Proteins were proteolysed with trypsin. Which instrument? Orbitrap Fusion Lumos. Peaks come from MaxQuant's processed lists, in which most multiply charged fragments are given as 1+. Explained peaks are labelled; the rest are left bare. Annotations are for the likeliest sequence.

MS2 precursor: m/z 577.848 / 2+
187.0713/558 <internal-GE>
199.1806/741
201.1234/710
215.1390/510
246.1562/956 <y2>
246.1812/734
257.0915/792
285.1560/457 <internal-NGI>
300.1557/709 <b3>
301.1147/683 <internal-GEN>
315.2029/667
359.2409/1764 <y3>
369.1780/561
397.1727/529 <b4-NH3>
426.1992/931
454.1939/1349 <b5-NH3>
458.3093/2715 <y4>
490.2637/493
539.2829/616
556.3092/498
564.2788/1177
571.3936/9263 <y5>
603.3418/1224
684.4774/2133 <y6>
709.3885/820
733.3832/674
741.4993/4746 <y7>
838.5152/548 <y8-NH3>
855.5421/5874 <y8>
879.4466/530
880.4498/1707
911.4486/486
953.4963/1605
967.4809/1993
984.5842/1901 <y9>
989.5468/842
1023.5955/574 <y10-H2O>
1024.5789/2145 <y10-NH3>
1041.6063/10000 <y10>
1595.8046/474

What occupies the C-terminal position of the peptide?
R, that is, arginine.

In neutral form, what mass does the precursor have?
By the relation M = (m/z − 1.00728) × 2, M is 1153.681 Da.

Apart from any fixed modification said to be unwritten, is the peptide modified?
No, nothing to report.

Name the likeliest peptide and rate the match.
1. IGENGILVIAR, confident

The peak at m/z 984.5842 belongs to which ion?
You are looking at y9 at m/z 984.5842, which corresponds to the last 9 residues (ENGILVIAR), charge 1+.